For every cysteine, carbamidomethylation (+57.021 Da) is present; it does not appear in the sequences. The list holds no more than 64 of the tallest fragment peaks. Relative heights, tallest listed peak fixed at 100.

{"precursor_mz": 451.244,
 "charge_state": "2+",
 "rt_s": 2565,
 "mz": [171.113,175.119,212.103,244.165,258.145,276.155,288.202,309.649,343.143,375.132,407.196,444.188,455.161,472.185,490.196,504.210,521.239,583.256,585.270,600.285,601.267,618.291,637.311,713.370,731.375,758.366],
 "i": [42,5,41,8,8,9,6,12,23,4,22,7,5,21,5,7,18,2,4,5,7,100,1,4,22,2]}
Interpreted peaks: y2 +EK 276.155, y3 +M 407.196, y4 +N 521.239, y5 +P 618.291, y5²⁺ 309.649, y6 +I 731.375, b2 +AV 171.113, y2-H2O 258.145, y4-NH3 504.210, y5-H2O 600.285, y5-NH3 601.267, y6-H2O 713.370, int. PN 212.103, int. PNM 343.143, int. NME 375.132, int. PNME 472.185
ID: AVIPNMEK
Estimated confidence: secure, 99%
Mods: none; Theoretical neutral mass: 900.4739 Da; Backbone bonds with an ion: 5 of 7; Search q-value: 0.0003; Order not shown by the fragments: A1-V2, E7-K8

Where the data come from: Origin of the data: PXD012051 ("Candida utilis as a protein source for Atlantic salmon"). The sample derives from Salmo salar. Sample details: material: blood plasma. Cleaved with trypsin. The mass spectrometer was Q Exactive.